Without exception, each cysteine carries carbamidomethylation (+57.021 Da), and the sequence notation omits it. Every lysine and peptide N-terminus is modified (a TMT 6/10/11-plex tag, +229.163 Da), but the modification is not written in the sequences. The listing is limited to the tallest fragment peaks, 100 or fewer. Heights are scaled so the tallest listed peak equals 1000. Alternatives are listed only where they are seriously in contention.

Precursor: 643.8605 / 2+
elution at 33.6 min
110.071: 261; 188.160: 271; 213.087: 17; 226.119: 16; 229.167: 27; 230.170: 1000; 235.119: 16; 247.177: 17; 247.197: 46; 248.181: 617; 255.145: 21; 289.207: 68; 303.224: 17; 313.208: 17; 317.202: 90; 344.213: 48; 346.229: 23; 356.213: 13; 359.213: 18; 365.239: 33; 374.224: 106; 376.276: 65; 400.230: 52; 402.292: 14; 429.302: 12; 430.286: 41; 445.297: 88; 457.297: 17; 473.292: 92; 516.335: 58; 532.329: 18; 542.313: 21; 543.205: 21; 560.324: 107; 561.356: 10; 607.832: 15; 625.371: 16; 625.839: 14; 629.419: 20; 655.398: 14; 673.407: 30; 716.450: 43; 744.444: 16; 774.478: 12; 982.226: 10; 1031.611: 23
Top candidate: SGVSLAS[+79.9663]K
Assignment confidence: firm
Lower-ranked matches: none found
Modifications: phosphorylation on S7
Share of listed intensity explained: 52%
Bonds covered: 7 of 7
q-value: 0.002
Protein match: Neuroblast differentiation-associated protein AHNAK (AHNAK, Q09666)
Position in protein: 5851-5858
Protein's organism: Homo sapiens
Peptide ends: one end was not made by the enzyme
Residues the ladder does not order: none
Ions assigned: 230.17 = intact tag, 560.32 = b4, 374.22 = b2, 473.29 = b3, 317.20 = b1, 445.30 = a3, 289.21 = a1, 376.28 = y1, 516.34 = y3-98, 716.45 = y5-98, 673.41 = b5, 346.23 = a2, 542.31 = b4-18, 629.42 = y4-98, 532.33 = a4, 744.44 = b6, 655.40 = b5-18, 356.21 = b2-18

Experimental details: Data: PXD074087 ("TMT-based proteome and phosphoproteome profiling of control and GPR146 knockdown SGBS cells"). The sample was prepared from Homo sapiens. Sample conditions: strain: SGBS; material: preadipocyte cells; extract: TiO2-enriched phosphopeptides; multiplexed conditions: control and GPR146 knockdown, 3 replicates each. The proteins were cleaved with trypsin. The instrument in this experiment was Orbitrap Fusion Lumos; ions were fragmented by HCD.